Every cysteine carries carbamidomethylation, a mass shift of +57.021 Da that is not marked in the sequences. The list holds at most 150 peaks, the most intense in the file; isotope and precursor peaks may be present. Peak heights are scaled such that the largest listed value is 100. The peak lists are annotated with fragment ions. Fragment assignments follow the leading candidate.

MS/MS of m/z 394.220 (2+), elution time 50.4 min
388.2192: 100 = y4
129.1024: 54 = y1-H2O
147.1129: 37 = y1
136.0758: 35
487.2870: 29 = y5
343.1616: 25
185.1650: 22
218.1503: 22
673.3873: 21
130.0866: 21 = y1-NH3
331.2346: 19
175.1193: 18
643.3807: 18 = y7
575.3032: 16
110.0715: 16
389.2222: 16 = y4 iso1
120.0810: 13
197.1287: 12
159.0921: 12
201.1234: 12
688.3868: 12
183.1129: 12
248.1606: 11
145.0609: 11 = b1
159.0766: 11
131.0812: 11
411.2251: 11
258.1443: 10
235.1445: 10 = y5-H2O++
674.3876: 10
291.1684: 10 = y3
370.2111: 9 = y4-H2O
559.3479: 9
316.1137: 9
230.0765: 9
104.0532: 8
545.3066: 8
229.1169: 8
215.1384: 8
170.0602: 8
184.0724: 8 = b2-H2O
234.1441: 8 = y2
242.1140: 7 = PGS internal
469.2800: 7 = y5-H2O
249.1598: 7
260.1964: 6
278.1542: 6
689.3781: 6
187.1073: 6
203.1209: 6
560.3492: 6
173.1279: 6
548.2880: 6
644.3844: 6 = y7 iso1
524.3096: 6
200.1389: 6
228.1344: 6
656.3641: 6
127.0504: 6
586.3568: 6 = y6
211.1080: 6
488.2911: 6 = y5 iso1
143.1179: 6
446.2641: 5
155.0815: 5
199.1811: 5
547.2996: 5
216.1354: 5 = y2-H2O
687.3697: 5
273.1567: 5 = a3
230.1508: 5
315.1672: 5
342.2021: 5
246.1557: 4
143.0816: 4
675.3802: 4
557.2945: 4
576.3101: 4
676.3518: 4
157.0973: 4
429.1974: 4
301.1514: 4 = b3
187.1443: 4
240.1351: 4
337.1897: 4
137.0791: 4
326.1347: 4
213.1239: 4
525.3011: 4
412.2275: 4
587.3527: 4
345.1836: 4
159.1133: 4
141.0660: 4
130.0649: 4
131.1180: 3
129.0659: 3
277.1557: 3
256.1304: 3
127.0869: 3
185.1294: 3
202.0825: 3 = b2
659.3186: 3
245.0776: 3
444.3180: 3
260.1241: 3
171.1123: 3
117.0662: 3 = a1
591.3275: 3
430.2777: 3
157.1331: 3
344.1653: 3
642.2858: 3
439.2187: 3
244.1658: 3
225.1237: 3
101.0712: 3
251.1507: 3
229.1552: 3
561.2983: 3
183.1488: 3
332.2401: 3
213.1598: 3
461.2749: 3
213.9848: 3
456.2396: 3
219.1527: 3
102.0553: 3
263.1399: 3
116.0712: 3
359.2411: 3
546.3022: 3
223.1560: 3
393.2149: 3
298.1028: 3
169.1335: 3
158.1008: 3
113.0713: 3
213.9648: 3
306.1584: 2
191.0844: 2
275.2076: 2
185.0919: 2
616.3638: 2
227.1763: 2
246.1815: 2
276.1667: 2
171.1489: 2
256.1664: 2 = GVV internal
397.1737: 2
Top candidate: [Carbamyl]-TGVVPGSK [90%]
Mods: carbamylation on the N-terminus
Share of listed intensity explained: 33%
Bonds covered: 7 of 7
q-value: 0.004
Precursor neutral mass: 786.425 Da

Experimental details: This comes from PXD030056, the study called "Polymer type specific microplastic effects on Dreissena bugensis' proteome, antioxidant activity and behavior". The sample was taken from Dreissena rostriformis bugensis. Quagga mussels (Dreissena bugensis) were exposed for nine days to microplastic particles of polyamide, polyethylene terephthalate, polystyrene or polylactic acid, or to ground mussel shell as a natural particle control. Behaviour, antioxidant enzyme activity and the digestive gland proteome were compared between exposure groups. The protease used was trypsin. The instrument was Q Exactive HF-X.